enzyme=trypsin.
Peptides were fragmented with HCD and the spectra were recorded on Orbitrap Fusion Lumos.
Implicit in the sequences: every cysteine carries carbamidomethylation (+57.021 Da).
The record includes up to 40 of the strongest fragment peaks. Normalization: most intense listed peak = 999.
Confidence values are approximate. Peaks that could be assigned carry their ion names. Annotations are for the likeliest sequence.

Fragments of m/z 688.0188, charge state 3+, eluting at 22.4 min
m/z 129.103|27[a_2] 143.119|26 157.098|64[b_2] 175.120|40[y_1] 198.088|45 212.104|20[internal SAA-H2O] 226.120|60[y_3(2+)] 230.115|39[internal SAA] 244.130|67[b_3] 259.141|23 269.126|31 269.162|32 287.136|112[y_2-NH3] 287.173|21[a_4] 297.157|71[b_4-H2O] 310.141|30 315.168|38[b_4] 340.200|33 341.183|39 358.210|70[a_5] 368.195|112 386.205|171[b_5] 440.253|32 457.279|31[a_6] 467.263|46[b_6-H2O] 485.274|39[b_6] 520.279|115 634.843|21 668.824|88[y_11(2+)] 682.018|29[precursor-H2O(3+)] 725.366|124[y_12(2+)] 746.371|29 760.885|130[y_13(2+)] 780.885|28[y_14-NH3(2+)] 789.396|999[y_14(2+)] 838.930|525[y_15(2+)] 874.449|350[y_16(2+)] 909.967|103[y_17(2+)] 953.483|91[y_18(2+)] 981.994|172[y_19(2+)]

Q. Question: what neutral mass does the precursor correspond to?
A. It is 2061.035 Da, since (m/z − 1.00728) × 3 gives that value.

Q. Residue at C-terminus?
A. Arginine (R).

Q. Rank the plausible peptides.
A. VGSAAVGAINTGSNQQRFER
Estimated probability: 0.99
Next best: -

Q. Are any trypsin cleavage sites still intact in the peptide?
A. 1, after R17.

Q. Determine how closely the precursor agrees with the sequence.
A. Compared with the calculated m/z (688.0190), the error amounts to -0.3 ppm.

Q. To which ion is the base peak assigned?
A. m/z 789.396 is labelled y_14(2+), which refers to the last 14 residues (GAINTGSNQQRFER), charge 2+.